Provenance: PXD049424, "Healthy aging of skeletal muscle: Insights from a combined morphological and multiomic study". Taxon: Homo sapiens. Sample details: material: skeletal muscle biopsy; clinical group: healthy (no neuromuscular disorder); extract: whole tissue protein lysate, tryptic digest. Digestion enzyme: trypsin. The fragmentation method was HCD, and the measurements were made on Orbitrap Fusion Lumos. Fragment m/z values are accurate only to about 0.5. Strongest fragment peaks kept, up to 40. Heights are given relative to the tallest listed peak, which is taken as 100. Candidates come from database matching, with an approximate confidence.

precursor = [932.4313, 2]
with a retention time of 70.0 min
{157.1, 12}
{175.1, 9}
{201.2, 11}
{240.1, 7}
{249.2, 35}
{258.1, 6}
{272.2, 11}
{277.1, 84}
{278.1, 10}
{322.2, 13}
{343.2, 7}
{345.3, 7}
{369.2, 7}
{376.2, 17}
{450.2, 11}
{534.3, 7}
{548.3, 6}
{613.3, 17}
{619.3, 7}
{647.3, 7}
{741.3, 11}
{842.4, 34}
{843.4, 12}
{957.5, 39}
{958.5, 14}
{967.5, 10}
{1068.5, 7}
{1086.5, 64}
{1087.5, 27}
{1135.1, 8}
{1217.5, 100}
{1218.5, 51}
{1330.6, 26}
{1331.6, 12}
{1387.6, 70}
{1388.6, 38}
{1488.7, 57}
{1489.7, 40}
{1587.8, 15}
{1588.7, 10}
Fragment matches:
y1+ 175.1
y2+ 322.2
y3+ 450.2
y4+ 613.3
y5+ 741.3
y6+ 842.4
y7+ 957.5
y8+ 1086.5
y9+ 1217.5
y10+ 1330.6
y11+ 1387.6
y12+ 1488.7
y13+ 1587.8
b2+ 277.1
b3+ 376.2
b5+ 534.3
b6+ 647.3
y1-H2O+ 157.1
y8-H2O+ 1068.5
a2+ 249.2
a6+ 619.3
y6+ M+1 843.4
y7+ M+1 958.5
y8+ M+1 1087.5
y9+ M+1 1218.5
y10+ M+1 1331.6
y11+ M+1 1388.6
y12+ M+1 1489.7
y13+ M+1 1588.7
Leading candidate: FEVTGLMEDTQYQFR
Match confidence: firm, 99%
Next best: none close
PTMs: none
Formula: C83H122N20O27S
Precursor mass error: -1.5 ppm
Share of listed intensity explained: 91%
Cleavages seen: 13 of 14
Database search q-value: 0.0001
Source protein: Titin (TTN, Q8WZ42)
Position in protein: 20576-20590
Order taken from the database: F1-E2